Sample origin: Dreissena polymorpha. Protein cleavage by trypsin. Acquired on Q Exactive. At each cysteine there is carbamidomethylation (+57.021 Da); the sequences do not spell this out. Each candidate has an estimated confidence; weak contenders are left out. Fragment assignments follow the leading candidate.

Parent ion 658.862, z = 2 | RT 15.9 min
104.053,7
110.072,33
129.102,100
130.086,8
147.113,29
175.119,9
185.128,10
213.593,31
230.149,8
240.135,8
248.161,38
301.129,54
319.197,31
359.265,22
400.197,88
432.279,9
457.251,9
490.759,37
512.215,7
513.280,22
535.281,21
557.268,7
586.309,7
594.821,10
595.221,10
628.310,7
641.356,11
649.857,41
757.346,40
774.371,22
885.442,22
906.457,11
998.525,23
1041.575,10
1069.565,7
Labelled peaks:
- 129.102: y1-H2O
- 130.086: y1-NH3
- 147.113: y1
- 185.128: LA internal
- 230.149: y2-H2O
- 248.161: y2
- 319.197: y3
- 432.279: y4
- 490.759: b9-H2O^2
- 535.281: b10^2
- 557.268: b5
- 628.310: b6
- 649.857: precursor-H2O^2
- 757.346: b7
- 885.442: b8
- 998.525: b9
- 1041.575: a10
- 1069.565: b10
Proposed peptides: {"ERAAEAEKLATK": "98%"}
PTMs: none
Chemical formula: C55H97N17O20
Calculated mass: 1315.7096 Da
Matched intensity: 55%
Bonds covered: 7 of 11
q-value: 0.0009
Measured neutral mass: 1315.709 Da